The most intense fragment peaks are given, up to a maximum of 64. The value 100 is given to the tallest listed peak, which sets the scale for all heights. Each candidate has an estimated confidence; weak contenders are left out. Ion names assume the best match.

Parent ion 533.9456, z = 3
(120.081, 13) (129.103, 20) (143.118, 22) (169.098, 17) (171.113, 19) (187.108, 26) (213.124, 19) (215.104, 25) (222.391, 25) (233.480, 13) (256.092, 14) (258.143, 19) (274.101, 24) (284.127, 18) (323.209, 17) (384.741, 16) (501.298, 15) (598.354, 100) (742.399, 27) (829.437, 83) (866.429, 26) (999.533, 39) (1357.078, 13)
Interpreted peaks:
y1-H2O+ 129.103
a2+ 187.108
b2+ 215.104
internal DSA-H2O 256.092
y2-H2O+ 258.143
internal DSA 274.101
b3-H2O+ 284.127
y4+ 501.298
y5+ 598.354
y7+ 742.399
y8+ 829.437
y10+ 999.533
Call: VDSAVEGLSGSPPKEK
Estimated confidence: 90%
Alternative assignments: none close
Modifications: none | Elemental formula: C68H114N18O26 | Calculated monoisotopic mass: 1598.8152 Da | Backbone bonds with an ion: 6 of 15 | Source protein: DUF6699 domain-containing protein (BJF96_g31, A0A2J8EHD7) | Position in protein: 8-23 | Protein's organism: Verticillium dahliae | Order taken from the database: V1-D2, S3-E6, G7-L8, G10-S11, P13-K16

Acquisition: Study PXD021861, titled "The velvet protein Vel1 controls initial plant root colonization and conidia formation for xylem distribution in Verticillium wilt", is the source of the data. The biological material was derived from Verticillium dahliae JR2. Sample details: strain: JR2; material: mycelium; medium: potato dextrose medium; time: 72 h growth; extract: GFP-Trap affinity pull-down. The proteins underwent trypsin digestion. Acquisition was done on Q Exactive HF. Where isotope peaks gave a fragment's charge, it was converted to its singly charged m/z.